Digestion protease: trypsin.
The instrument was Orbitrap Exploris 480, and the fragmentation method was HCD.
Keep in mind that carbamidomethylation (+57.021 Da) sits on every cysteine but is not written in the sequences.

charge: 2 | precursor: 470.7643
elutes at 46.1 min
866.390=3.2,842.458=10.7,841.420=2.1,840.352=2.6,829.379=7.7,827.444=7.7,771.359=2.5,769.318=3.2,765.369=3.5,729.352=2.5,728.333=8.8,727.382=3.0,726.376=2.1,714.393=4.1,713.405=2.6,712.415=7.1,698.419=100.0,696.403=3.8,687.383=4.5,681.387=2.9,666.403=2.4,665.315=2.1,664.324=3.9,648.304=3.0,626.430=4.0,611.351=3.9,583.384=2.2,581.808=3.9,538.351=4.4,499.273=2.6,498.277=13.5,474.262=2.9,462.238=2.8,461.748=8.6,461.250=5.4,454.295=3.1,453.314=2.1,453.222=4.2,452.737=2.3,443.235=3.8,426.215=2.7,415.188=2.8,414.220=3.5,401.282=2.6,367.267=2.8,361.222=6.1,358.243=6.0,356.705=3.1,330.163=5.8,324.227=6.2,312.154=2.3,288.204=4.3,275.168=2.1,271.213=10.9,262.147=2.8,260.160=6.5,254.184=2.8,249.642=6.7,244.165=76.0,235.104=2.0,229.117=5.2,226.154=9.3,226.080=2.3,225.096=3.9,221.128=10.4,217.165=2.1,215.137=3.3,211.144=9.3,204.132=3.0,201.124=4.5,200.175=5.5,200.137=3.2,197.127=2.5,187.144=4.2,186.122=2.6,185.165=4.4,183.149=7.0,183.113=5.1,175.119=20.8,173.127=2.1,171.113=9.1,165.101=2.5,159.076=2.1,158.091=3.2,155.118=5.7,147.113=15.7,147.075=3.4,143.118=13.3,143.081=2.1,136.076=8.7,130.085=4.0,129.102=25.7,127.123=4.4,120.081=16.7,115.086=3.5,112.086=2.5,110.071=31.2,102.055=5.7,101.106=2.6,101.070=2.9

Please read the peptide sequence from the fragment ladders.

From precursor m/z 470.7643 and charge 2+, the neutral mass comes to 939.514 Da.

The y ions, taken from the C-terminus, build up from water plus a proton (19.018):
y1 175.119: +156.101 = R
y2 262.147: +87.028 = S
y3 361.222: +99.075 = V
y4 498.277: +137.055 = H
y5 611.351: +113.074 = L/I
y6 712.415: +101.064 = T
y7 827.444: +115.029 = D
End of the y ladder to MH+: 113.08 = L/I

b series, read from the N-terminus, beginning at a proton (1.007):
b2 229.117: +228.110 = a gap consistent with D + L/I, or E + V, or M + P
b3 330.163: +101.046 = T

Spectrum assigned to LDTIHVSR (calc. 939.514 Da). The steps do not tell L from I, so the letters chosen there are not shown by the ladders.

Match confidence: very high
Identified fragments: [(110.071, "imm. H"), (112.086, "imm. R-NH3"), (158.091, "y(1)-NH3"), (175.119, "y(1)"), (201.124, "a(2)"), (229.117, "b(2)"), (249.642, "y(4)++"), (262.147, "y(2)"), (312.154, "b(3)-H2O"), (330.163, "b(3)"), (356.705, "y(6)++"), (361.222, "y(3)"), (414.220, "y(7)++"), (498.277, "y(4)"), (611.351, "y(5)"), (712.415, "y(6)"), (827.444, "y(7)")]